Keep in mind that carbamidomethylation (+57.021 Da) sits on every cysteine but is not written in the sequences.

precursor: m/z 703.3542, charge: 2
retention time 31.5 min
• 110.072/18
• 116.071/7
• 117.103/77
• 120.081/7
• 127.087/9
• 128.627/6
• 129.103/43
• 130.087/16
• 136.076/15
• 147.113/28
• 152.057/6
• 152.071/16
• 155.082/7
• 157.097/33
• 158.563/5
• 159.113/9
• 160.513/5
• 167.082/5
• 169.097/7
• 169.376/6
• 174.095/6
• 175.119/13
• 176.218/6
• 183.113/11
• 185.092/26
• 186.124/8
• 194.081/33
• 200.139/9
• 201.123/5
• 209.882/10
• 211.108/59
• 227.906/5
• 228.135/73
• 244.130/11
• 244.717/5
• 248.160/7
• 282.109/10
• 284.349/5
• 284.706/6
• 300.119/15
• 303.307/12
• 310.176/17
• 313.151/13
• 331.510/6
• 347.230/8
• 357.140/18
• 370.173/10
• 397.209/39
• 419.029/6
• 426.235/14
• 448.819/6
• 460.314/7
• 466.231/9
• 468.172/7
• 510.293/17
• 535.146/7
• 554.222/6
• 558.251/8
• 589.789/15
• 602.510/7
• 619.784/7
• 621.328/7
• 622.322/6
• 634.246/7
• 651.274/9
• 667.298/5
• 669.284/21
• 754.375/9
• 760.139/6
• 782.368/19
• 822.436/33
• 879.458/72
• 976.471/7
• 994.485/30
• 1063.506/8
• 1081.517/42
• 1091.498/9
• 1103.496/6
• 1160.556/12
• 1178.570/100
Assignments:
y1 147.11
y2 310.18
y3 397.21
y4 510.29
y7 822.44
y8 879.46
y9 994.49
y10 1081.52
y11 1178.57
y11^2+ 589.79
b2 228.14
y1-H2O 129.10
y1-NH3 130.09
y5-NH3 621.33
y9-H2O 976.47
y10-H2O 1063.51
y11-H2O 1160.56
b2-NH3 211.11
a2 200.14
int. GP-CO 127.09
int. GP 155.08
int. PS-CO 157.10
int. PS-H2O 167.08
int. IS-H2O 183.11
int. PS 185.09
int. IS 201.12
int. PSD-H2O 282.11
int. PSD 300.12
int. QPS 313.15
int. PSDG 357.14
int. GPSQ 370.17
int. PSQI 426.24
Imm-Y 136.08
First choice: VQPSDGPSQISYK
ID confidence: near certain, 99%
Formula: C61H96N16O22
Explained intensity: 63%
Backbone bonds with an ion: 9 of 12
Taxon: Mus musculus
Observed mass: 1404.694 Da
Order taken from the database: V1-Q2, P7-Q9

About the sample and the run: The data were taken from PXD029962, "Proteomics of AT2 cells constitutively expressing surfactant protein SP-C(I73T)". organism=Mus musculus. Proteomic comparison of isolated lung alveolar type 2 cells from postnatal day 21 mice. Mice carry the surfactant protein C I73T knock-in mutation, with or without AT2-specific Emc3 deletion, and are compared with controls. The aim is to see how Emc3 loss changes the proteome altered by the mutation. Sample details: strain: C57BL/6J; material: isolated lung alveolar type 2 cells; genotype: Sftpc I73T knock-in with Emc3 deletion in AT2 cells (I73T/CreERT;Emc3 flox/flox). The protease used was trypsin. Tandem mass spectra were obtained on Q Exactive HF by means of HCD fragmentation.